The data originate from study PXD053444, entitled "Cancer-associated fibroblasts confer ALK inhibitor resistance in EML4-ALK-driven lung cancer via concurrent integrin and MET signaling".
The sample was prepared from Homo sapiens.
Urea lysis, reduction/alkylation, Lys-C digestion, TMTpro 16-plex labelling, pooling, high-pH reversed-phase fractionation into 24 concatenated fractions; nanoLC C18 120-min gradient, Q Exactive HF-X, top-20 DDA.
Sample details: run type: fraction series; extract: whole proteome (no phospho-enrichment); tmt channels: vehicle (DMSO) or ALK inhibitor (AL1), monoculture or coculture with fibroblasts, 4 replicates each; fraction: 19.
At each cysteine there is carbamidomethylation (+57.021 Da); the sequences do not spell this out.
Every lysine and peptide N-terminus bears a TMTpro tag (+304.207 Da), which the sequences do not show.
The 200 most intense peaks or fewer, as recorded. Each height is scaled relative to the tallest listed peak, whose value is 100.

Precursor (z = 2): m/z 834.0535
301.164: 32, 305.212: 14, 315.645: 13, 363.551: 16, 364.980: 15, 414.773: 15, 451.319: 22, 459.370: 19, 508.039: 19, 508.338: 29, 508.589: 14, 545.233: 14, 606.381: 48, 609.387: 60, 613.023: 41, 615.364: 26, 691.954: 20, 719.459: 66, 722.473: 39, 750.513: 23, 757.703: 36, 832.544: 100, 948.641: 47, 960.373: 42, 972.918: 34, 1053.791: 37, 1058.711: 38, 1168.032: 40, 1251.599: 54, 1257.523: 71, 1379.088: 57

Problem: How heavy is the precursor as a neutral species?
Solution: Neutral mass = 2 × (m/z − 1.00728) = 1666.092 Da.

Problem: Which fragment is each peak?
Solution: 451.319 -> y1+, 508.338 -> y2+, 609.387 -> y3+, 722.473 -> y4+, 948.641 -> y6+, 606.381 -> b3+, 719.459 -> b4+, 1058.711 -> b7+, 305.212 -> whole tag

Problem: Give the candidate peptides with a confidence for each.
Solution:
* STLLLLLTGK 99%